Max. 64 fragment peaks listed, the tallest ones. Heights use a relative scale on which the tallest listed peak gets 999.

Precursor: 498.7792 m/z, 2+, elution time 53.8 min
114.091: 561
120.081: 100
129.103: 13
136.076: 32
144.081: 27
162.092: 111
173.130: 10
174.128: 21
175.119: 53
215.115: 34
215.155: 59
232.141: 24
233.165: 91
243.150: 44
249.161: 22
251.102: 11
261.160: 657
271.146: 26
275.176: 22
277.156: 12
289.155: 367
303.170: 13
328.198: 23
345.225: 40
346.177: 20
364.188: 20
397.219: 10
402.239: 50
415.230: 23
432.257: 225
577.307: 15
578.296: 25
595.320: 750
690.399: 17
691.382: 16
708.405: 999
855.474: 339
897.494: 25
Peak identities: y1 at 175.119, y2 at 232.141, y3 at 345.225, y4 at 432.257, y5 at 595.320, y6 at 708.405, y7 at 855.474, b2 at 289.155, b3 at 402.239, y2-NH3 at 215.115, y3-NH3 at 328.198, y4-NH3 at 415.230, y5-H2O at 577.307, y5-NH3 at 578.296, y6-H2O at 690.399, y6-NH3 at 691.382, b2-H2O at 271.146, a1 at 114.091, a2 at 261.160, int LY-CO at 249.161, int YS at 251.102, int LY at 277.156, int LYS-H2O at 346.177, int LYS at 364.188, immonium F at 120.081, immonium Y at 136.076
Match: (+42.01)-VFLYSLGR
Confidence in the match: almost certain, 99%
Lower-ranked matches: none
Mods: acetylation on the N-terminus; Elemental formula: C48H73N11O12; Precursor mass error: -0.2 ppm; Share of listed intensity explained: 91%; Cleavages seen: 7 of 7; Order not fixed by the main ion series: none

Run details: In terms of species, the sample is from Homo sapiens. Digestion of the proteins employed trypsin. Fragmented by HCD.